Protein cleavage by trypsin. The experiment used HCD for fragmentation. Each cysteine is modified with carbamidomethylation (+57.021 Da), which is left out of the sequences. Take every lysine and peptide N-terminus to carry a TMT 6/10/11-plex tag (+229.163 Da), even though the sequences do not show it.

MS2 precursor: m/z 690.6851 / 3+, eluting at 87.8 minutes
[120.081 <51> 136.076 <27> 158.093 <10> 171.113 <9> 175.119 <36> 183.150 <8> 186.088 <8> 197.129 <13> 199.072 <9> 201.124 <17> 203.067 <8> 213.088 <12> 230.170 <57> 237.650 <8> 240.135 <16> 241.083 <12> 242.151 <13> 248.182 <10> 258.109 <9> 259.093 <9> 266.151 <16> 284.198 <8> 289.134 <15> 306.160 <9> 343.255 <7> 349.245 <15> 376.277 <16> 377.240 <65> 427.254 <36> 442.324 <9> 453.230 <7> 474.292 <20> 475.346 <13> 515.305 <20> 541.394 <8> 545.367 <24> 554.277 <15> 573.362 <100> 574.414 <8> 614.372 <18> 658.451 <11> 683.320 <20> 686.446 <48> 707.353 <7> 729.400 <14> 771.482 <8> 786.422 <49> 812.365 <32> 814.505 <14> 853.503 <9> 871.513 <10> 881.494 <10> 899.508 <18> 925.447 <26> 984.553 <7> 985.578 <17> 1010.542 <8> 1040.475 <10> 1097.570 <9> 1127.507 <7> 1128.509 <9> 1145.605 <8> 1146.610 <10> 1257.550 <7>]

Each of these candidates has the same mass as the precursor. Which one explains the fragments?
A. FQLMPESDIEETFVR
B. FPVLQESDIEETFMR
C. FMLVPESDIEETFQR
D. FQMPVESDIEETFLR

Best fit: B
Compare the matched b and y ions: 2 for A, 15 for B, 2 for C and 2 for D.

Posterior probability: 0.99
Ions assigned: 120.081 (immonium F); 158.093 (y1-NH3); 175.119 (y1); 197.129 (int(PV)); 203.067 (int(SD)); 230.170 (cleaved tag); 241.083 (int(EE-H2O)); 242.151 (int(LQ)); 258.109 (int(QE)); 259.093 (int(EE)); 289.134 (y2-NH3); 306.160 (y2); 349.245 (a1); 377.240 (b1); 453.230 (y3); 474.292 (b2); 545.367 (a3); 554.277 (y4); 573.362 (b3); 658.451 (a4); 683.320 (y5); 686.446 (b4); 812.365 (y6); 814.505 (b5); 925.447 (y7); 1040.475 (y8); 1127.507 (y9); 1128.509 (y9 isotope); 1145.605 (b8); 1146.610 (b8 isotope)